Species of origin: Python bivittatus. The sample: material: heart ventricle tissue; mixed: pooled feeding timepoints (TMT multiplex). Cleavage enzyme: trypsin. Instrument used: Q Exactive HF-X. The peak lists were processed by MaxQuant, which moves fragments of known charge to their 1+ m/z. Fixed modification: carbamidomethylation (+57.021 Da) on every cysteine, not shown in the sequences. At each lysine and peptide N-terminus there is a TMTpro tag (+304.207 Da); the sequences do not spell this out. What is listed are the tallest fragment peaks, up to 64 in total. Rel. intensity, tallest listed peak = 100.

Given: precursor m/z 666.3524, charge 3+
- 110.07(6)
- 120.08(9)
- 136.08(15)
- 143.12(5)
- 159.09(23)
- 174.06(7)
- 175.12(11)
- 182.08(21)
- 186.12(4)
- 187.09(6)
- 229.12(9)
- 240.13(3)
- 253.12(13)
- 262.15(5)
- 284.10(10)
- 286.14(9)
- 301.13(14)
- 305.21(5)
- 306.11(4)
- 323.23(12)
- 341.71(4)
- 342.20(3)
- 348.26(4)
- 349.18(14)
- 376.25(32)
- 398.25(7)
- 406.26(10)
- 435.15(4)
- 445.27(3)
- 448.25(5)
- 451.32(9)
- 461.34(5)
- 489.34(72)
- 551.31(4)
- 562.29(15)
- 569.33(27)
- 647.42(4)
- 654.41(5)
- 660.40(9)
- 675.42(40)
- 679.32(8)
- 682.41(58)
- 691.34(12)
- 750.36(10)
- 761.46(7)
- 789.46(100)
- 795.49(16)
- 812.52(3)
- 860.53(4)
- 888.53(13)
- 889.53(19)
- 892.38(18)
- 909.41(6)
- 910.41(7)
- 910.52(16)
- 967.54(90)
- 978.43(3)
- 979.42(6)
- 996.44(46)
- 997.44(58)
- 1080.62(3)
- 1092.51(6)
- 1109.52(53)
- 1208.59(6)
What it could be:
* AIWNVISW[+31.9898]ENVSSR [highly likely]
Mods: dioxidation on W8; Molecular formula: C83[13C]7H138N22[15N]2O27; Theoretical neutral mass: 1996.0339 Da; Matched intensity: 51%; Species: Python bivittatus; Observed mass: 1996.035 Da
What each peak is:
159.09  W immonium
175.12  y1
262.15  y2
301.13  int WN
305.21  intact tag
306.11  int SW[+31.9898]
348.26  a1
349.18  y3
376.25  b1
435.15  int SW[+31.9898]E
448.25  y4
461.34  a2
489.34  b2
562.29  y5
647.42  a3
675.42  b3
691.34  y6
761.46  a4
789.46  b4
860.53  a5
888.53  b5
892.38  y7-NH3
909.41  y7
978.43  y8-H2O
996.44  y8
1092.51  y9-NH3
1109.52  y9
1208.59  y10